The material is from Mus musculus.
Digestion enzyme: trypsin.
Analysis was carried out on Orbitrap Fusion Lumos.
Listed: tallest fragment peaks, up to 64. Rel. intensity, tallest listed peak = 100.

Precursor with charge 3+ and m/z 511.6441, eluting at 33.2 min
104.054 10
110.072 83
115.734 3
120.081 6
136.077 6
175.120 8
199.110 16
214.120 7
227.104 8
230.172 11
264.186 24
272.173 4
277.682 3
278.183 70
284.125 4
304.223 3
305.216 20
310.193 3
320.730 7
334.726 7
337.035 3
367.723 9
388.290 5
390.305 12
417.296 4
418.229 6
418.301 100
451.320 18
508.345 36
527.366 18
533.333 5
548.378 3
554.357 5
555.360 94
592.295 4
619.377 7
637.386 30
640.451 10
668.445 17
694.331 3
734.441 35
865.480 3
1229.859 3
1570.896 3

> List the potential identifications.
- (tmtpro)-LHLMPEGK(tmtpro) (99%)

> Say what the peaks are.
104.054: M immonium, 110.072: H immonium, 199.110: int(PE-CO), 227.104: int(PE), 278.183: b2++, 284.125: int(PEG), 305.216: cleaved tag, 310.193: y3-H2O++, 334.726: b3++, 367.723: y4++, 390.305: a1+, 418.301: b1+, 451.320: y1+, 508.345: y2+, 527.366: a2+, 555.360: b2+, 619.377: y3-H2O+, 637.386: y3+, 640.451: a3+, 668.445: b3+, 734.441: y4+, 865.480: y5+